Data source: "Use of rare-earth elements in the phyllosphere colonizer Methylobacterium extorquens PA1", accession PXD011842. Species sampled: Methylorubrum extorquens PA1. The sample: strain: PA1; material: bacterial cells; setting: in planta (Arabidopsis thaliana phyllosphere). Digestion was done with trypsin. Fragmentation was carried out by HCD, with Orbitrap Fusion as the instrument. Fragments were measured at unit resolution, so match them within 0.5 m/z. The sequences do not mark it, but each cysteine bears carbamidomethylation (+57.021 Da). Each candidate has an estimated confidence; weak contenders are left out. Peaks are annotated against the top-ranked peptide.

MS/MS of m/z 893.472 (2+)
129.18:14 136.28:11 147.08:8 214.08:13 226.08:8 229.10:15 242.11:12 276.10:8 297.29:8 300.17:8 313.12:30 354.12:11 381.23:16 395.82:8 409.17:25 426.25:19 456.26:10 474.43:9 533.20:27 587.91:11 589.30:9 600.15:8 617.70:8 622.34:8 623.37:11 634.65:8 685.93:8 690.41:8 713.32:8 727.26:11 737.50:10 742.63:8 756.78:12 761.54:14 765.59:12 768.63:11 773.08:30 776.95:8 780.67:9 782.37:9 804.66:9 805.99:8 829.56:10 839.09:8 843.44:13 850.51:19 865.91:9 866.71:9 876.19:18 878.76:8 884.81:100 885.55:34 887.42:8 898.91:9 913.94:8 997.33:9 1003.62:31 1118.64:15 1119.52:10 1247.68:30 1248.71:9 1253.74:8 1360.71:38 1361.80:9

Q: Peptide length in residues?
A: Peptide length = 16 residues.

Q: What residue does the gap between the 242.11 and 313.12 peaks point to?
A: The difference is 71.01, which corresponds to alanine (A), residue mass 71.04.

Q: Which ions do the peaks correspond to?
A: 276.10 -> y2 +TR; 533.20 -> y4 +QE; 761.54 -> y6 +ID; 1003.62 -> y9 +GGK; 1118.64 -> y10 +D; 1247.68 -> y11 +E; 1360.71 -> y12 +L; 737.50 -> y13^2 +I; 773.08 -> y14^2 +A; 829.56 -> y15^2 +I; 242.11 -> b2 +QI; 313.12 -> b3 +A; 426.25 -> b4 +I; 1253.74 -> b12; 409.17 -> b4-17; 765.59 -> b7-18; 214.08 -> a2; 884.81 -> parent-18^2; 1119.52 -> y10 M+1; 1248.71 -> y11 M+1; 1361.80 -> y12 M+1

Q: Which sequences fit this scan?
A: QIAILEDGGKIDQETR
Confidence in the match: 99%

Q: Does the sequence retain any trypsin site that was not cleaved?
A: The chain stayed uncut after K10, which makes 1.

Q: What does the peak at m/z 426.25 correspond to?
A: The peak at m/z 426.25 is the ion b4, which here means the first 4 residues (QIAI), charge 1+.

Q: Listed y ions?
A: y2, y4, y6, y9, y10, y11, y12, y13, y14 and y15.

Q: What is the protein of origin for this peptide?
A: Aspartyl/glutamyl-tRNA(Asn/Gln) amidotransferase subunit B (gatB, A9VWZ8), residues 248 to 263.